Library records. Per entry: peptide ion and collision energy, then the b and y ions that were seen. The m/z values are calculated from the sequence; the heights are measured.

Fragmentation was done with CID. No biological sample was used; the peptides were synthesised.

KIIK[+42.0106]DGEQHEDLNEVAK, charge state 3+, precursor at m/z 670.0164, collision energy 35
'218.150','4' "y(2)"
'242.186','5' "b(2)"
'317.218','6' "y(3)"
'337.198','3' "y(6)^2+"
'355.270','5' "b(3)"
'394.711','2' "y(7)^2+"
'413.737','2' "b(7)^2+"
'446.261','3' "y(4)"
'459.232','2' "y(8)^2+"
'525.376','8' "b(4)"
'527.762','22' "y(9)^2+"
'546.296','14' "b(9)^2+"
'560.304','5' "y(5)"
'591.791','6' "y(10)^2+"
'610.817','21' "b(10)^2+"
'640.403','24' "b(5)"
'656.312','6' "y(11)^2+"
'673.388','3' "y(6)"
'684.823','22' "y(12)^2+"
'697.424','2' "b(6)"
'724.873','6' "b(12)^2+"
'742.337','22' "y(13)^2+"
'781.894','9' "b(13)^2+"
'788.415','21' "y(7)"
'826.467','24' "b(7)"
'827.389','42' "y(14)^2+"
'846.415','28' "b(14)^2+"
'883.931','100' "y(15)^2+"
'895.950','25' "b(15)^2+"
'917.457','29' "y(8)"
'931.468','24' "b(16)^2+"
'940.473','90' "y(16)^2+"
'954.525','18' "b(8)"
'1054.516','9' "y(9)"
'1091.584','1' "b(9)"
'1182.575','3' "y(10)"
'1368.639','3' "y(12)"
'1483.666','1' "y(13)"

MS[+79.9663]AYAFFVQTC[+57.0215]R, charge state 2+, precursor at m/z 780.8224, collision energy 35
'299.046','1' "b(2)"
'335.150','12' "y(2)"
'370.083','2' "b(3)"
'405.700','1' "y(6)^2+"
'436.197','35' "y(3)"
'479.234','7' "y(7)^2+"
'514.753','2' "y(8)^2+"
'533.147','12' "b(4)"
'564.256','78' "y(4)"
'596.284','4' "y(9)^2+"
'604.184','9' "b(5)"
'631.803','7' "y(10)^2+"
'663.324','69' "y(5)"
'715.302','3' "y(11)^2+"
'751.252','11' "b(6)"
'810.393','100' "y(6)"
'898.320','4' "b(7)"
'957.461','81' "y(7)"
'997.389','1' "b(8)"
'1028.498','54' "y(8)"
'1125.448','7' "b(9)"
'1191.562','8' "y(9)"
'1226.495','4' "b(10)"
'1262.599','5' "y(10)"

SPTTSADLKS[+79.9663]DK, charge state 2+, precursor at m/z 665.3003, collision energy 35
'262.140','20' "y(2)"
'286.140','12' "b(3)"
'387.187','14' "b(4)"
'393.176','8' "y(6)^2+"
'428.694','5' "y(7)^2+"
'429.138','25' "y(3)"
'451.235','2' "b(9)^2+"
'472.210','6' "y(8)^2+"
'474.219','15' "b(5)"
'534.734','20' "b(10)^2+"
'545.257','20' "b(6)"
'557.233','20' "y(4)"
'573.258','100' "y(10)^2+"
'592.248','22' "b(11)^2+"
'660.284','2' "b(7)"
'670.317','6' "y(5)"
'773.368','28' "b(8)"
'785.344','25' "y(6)"
'856.381','21' "y(7)"
'901.463','83' "b(9)"
'943.413','25' "y(8)"
'1044.461','22' "y(9)"
'1068.461','9' "b(10)"
'1145.509','10' "y(10)"
'1183.488','17' "b(11)"

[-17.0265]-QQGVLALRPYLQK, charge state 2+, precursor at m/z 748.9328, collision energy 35
'240.098','10' "b(2)"
'275.171','5' "y(2)"
'297.119','28' "b(3)"
'388.255','8' "y(3)"
'396.188','63' "b(4)"
'494.801','9' "y(8)^2+"
'509.272','48' "b(5)"
'551.319','21' "y(4)"
'580.309','32' "b(6)"
'600.877','6' "y(10)^2+"
'629.388','13' "y(11)^2+"
'648.372','62' "y(5)"
'693.393','4' "b(7)"
'804.473','53' "y(6)"
'849.494','100' "b(8)"
'917.557','58' "y(7)"
'946.547','2' "b(9)"
'988.594','83' "y(8)"
'1101.678','52' "y(9)"
'1109.610','30' "b(10)"
'1222.694','70' "b(11)"
'1257.768','2' "y(11)"
'1350.753','51' "b(12)"